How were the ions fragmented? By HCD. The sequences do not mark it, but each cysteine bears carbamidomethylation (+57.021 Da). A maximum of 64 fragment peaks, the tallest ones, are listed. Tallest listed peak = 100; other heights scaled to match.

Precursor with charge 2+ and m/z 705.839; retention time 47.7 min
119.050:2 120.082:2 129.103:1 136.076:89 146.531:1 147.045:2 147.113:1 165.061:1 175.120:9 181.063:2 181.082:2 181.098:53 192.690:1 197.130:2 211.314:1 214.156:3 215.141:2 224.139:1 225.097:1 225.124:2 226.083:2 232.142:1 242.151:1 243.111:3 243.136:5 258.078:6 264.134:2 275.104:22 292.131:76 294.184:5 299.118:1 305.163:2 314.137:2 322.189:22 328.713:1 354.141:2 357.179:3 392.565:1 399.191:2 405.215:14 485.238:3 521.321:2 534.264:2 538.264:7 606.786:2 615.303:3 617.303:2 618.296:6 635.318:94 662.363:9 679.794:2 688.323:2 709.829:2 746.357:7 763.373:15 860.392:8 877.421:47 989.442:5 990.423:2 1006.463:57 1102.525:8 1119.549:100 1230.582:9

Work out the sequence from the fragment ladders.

Given a precursor m/z of 705.839 and a charge of 2+, the neutral mass equals 1409.663 Da.

y ladder, read from the C-terminal end, beginning with water plus a proton (19.018):
y1 175.120: +156.102 = R
y2 322.189: +147.069 = F
y4 538.264: +216.075 = tentatively D + T, or E + S, order unknown
y5 635.318: +97.054 = P
y6 763.373: +128.055 = Q
y7 877.421: +114.048 = N
y8 1006.463: +129.042 = E
y9 1119.549: +113.086 = L/I
Whole peptide (MH+) minus the last y ion: 291.12 = tentatively Q + Y, order unknown

b series read N-terminus first; origin at a proton (1.007):
b2 292.131: +291.124 = tentatively Q + Y, order unknown
b3 405.215: +113.084 = L/I
b4 534.264: +129.049 = E

These steps get as far as <291.124>LENQP<216.075>FR, leaving the gaps open. Read L as L or I.

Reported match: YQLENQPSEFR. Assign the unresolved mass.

YQ accounts for the 291.124 gap (calc. 291.122).
SE accounts for the 216.075 gap (calc. 216.075).
Its calculated mass is 1409.658 Da, and the precursor gives 1409.663.

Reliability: 99%
Assigned peaks: 1119.549 = y9, 635.318 = y5, 136.076 = Y immonium, 292.131 = b2, 1006.463 = y8, 877.421 = y7, 275.104 = b2-NH3, 322.189 = y2, 763.373 = y6, 405.215 = b3, 175.120 = y1, 1230.582 = y10-NH3, 1102.525 = y9-NH3, 860.392 = y7-NH3, 746.357 = y6-NH3, 538.264 = y4, 618.296 = y5-NH3, 989.442 = y8-NH3, 243.136 = int. LE, 615.303 = y10-H2O^2, 485.238 = int. QLEN, 243.111 = int. NQ, 214.156 = int. QL-CO, 357.179 = int. LEN, 120.082 = F immonium, 225.124 = int. LE-H2O, 215.141 = int. LE-CO, 534.264 = b4, 264.134 = a2, 305.163 = y2-NH3, 617.303 = y5-H2O, 314.137 = int. PSE, 242.151 = int. QL